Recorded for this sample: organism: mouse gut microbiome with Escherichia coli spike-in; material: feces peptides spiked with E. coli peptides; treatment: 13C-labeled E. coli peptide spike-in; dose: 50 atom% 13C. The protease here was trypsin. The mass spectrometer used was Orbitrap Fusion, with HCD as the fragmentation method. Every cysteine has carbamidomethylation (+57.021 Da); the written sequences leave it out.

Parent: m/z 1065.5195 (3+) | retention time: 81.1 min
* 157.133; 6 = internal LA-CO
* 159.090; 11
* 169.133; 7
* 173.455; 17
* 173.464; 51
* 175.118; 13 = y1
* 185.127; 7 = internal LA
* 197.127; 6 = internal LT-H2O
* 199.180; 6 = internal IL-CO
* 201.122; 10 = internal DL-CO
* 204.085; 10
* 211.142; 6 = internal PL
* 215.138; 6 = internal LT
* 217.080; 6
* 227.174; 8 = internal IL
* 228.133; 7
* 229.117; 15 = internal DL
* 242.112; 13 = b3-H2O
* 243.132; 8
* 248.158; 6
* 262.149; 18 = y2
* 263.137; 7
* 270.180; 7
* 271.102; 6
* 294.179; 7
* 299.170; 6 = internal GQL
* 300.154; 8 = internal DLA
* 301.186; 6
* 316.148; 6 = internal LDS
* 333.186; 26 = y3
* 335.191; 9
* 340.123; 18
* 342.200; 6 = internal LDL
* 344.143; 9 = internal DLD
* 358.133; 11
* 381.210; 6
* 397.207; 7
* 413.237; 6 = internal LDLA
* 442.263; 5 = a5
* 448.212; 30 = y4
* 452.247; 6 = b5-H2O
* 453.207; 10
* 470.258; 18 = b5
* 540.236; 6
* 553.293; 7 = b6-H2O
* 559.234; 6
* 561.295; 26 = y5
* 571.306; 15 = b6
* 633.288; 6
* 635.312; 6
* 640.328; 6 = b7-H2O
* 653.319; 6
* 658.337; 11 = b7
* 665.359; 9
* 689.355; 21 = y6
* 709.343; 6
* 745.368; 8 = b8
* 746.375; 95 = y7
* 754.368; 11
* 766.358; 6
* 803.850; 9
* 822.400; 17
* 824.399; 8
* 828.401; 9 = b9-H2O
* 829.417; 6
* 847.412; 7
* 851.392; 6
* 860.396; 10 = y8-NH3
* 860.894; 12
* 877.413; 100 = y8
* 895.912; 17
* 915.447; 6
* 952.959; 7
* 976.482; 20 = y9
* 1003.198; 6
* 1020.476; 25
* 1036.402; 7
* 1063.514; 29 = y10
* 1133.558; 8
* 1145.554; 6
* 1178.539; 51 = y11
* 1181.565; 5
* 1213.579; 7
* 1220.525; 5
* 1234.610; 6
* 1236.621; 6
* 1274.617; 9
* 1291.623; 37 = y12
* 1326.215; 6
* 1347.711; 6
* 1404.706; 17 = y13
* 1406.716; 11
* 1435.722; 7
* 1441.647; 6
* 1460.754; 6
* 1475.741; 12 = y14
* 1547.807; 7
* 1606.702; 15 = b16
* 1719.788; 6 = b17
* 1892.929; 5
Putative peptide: ATSPLTSSTSDSQDLDLAILDSVMGQLDASR
Chance of being right: 0.99
Theoretical neutral mass: 3193.5296 Da
Precursor mass error: +2.2 ppm
Matched intensity: 59%
Backbone bonds with an ion: 19 of 30
Residues the ladder does not order: A1-L5, T9-D16